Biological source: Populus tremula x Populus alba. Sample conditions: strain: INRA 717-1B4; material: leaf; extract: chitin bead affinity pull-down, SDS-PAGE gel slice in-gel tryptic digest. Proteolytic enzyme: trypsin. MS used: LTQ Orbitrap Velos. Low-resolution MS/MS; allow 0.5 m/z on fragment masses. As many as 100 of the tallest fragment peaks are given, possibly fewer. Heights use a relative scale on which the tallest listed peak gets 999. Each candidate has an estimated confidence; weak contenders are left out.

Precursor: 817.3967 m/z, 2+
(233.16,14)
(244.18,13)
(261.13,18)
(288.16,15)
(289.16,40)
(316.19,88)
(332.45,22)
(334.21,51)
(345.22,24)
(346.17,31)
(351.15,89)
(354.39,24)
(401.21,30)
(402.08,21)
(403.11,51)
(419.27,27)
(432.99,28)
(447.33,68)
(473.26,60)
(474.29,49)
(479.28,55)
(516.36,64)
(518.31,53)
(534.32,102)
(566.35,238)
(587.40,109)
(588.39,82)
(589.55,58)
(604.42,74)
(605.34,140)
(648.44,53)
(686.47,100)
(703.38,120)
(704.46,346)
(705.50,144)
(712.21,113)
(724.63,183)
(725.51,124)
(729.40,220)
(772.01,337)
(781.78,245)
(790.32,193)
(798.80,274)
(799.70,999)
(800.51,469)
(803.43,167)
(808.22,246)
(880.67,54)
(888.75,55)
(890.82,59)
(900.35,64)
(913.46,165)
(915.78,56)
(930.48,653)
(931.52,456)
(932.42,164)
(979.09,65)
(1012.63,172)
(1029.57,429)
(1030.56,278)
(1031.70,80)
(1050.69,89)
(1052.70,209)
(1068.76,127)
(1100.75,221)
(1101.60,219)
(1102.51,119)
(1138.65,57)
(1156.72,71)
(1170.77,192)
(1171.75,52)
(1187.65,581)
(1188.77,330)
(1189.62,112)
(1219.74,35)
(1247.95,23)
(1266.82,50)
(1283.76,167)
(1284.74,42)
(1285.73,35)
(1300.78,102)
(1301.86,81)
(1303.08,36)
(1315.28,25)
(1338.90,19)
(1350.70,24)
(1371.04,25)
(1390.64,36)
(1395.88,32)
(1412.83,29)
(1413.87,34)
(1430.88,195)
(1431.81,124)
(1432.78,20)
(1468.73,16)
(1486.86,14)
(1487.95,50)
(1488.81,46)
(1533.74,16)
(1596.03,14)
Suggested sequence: N[+0.9840]AFLSAVNSYSQFGK (98%)
Formula: C74H108N18O24
Monoisotopic mass: 1632.7784 Da
Precursor error: +0.3 ppm
Observed mass: 1632.779 Da
Order not shown by the fragments: N1-A2, N8-S9, G14-K15
Identified fragments: 316.19 (b(3)-H2O) | 351.15 (y(3)) | 419.27 (a(4)) | 447.33 (b(4)) | 479.28 (y(4)) | 516.36 (b(5)-H2O) | 534.32 (b(5)) | 566.35 (y(5)) | 587.40 (b(6)-H2O) | 605.34 (b(6)) | 686.47 (b(7)-H2O) | 704.46 (b(7)) | 705.50 (b(7)+i) | 724.63 (y(13)^2) | 729.40 (y(6)) | 913.46 (y(8)-NH3) | 930.48 (y(8)) | 931.52 (y(8)+i) | 1012.63 (y(9)-NH3) | 1029.57 (y(9)) | 1030.56 (y(9)+i) | 1100.75 (y(10)) | 1138.65 (b(11)-NH3) | 1187.65 (y(11)) | 1188.77 (y(11)+i) | 1283.76 (b(12)) | 1284.74 (b(12)+i) | 1300.78 (y(12)) | 1301.86 (y(12)+i) | 1412.83 (b(13)-H2O) | 1430.88 (b(13)) | 1431.81 (b(13)+i)